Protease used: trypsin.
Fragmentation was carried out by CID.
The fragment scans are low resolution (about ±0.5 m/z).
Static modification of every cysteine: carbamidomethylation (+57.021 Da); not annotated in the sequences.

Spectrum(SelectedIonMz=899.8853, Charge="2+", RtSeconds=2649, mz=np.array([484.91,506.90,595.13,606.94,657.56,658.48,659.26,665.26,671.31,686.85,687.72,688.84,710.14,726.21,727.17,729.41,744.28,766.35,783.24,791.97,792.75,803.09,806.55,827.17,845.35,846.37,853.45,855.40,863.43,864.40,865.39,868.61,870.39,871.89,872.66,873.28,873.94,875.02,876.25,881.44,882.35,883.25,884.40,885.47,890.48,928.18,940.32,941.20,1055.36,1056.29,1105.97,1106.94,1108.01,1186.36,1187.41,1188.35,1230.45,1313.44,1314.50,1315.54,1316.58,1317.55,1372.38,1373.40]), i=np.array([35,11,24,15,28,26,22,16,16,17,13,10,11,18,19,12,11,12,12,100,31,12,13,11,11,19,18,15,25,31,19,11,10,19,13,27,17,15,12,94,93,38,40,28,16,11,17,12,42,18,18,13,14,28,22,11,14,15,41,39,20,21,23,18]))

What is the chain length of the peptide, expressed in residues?
The peptide has 15 residues.

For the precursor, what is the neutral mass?
1797.756 Da, obtained as 2 × (m/z − 1.00728).

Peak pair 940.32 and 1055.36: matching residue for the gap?
Gap: 115.04 | Match: aspartate (D) | Residue mass: 115.03

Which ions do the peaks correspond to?
* 665.26 = y5
* 766.35 = y6
* 853.45 = y7
* 940.32 = y8
* 1055.36 = y9
* 1186.36 = y10
* 1372.38 = y11
* 686.85 = y11(2+)
* 791.97 = y13(2+)
* 744.28 = b6
* 595.13 = b5-H2O
* 726.21 = b6-H2O
* 941.20 = y8 M+1
* 1056.29 = y9 M+1
* 1187.41 = y10 M+1
* 1373.40 = y11 M+1

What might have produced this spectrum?
1. ESPIWMDSSTTEQCK: 99%